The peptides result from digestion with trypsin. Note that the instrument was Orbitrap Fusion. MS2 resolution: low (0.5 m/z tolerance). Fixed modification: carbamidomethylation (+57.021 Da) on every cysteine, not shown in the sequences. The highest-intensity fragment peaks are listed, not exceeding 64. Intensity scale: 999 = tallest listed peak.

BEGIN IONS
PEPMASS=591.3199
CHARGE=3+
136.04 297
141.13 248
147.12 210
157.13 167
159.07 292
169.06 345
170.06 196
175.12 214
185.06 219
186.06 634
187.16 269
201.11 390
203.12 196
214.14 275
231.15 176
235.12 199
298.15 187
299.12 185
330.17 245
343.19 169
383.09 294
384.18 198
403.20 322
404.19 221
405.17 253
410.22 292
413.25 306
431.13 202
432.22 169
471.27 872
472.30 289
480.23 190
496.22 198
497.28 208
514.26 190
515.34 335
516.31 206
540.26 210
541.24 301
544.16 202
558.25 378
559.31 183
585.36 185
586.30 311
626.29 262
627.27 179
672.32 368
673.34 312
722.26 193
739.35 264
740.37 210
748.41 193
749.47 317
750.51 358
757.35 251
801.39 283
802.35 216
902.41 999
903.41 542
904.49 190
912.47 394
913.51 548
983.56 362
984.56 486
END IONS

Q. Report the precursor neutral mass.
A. The neutral mass is 1770.938 Da, from (m/z − 1.00728) × 3.

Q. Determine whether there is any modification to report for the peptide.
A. The answer is no.

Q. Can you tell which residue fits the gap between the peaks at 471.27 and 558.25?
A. The match is serine (S): gap 86.98, residue mass 87.03.

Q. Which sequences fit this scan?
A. NVTLSELITENSPNIK
Assignment confidence: 0.99

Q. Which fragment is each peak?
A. {"147.12": "y1 +K", "471.27": "y4 +PNI", "558.25": "y5 +S", "672.32": "y6 +N", "801.39": "y7 +E", "902.41": "y8 +T", "214.14": "b2 +NV", "515.34": "b5 +TLS", "757.35": "b7 +EL", "540.26": "y5-H2O", "298.15": "b3-NH3", "410.22": "b4-H2O", "497.28": "b5-H2O", "626.29": "b6-H2O", "739.35": "b7-H2O", "186.06": "a2", "585.36": "p-H2O³⁺", "472.30": "y4 M+1", "559.31": "y5 M+1", "903.41": "y8 M+1"}

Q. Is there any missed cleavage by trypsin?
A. Count: 0.

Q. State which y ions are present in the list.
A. y1, y4, y5, y6, y7 and y8.